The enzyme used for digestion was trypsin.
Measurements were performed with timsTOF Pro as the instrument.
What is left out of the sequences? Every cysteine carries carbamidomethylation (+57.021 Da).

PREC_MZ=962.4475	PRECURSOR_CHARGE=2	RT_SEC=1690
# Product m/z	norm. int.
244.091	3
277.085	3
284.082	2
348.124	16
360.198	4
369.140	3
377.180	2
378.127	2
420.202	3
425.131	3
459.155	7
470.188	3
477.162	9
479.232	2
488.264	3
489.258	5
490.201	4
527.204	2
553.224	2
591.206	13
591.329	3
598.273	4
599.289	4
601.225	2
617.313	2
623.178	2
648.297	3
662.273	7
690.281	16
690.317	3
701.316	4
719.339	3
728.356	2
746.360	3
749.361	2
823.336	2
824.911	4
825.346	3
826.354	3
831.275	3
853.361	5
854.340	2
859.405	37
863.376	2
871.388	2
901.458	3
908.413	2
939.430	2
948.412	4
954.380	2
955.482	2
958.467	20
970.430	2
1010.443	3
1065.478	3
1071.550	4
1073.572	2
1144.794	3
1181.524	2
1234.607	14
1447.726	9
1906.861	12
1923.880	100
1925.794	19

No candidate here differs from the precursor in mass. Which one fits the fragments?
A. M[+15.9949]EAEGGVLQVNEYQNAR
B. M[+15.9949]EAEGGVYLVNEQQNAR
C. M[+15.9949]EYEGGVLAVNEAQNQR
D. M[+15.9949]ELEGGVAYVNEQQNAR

The answer is B, M[+15.9949]EAEGGVYLVNEQQNAR.

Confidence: secure, 99%
Assigned peaks: y3 at 360.198 | y4 at 488.264 | y7 at 859.405 | y8 at 958.467 | y9 at 1071.550 | y10 at 1234.607 | y13 at 1447.726 | b2 at 277.085 | b3 at 348.124 | b4 at 477.162 | b6 at 591.206 | b7 at 690.281 | b10 at 1065.478 | y5-NH3 at 599.289 | b4-H2O at 459.155 | b5-CH4SO at 470.188 | b9-H2O at 948.412 | precursor at 1923.880 | internal EGG at 244.091 | internal GGVY at 377.180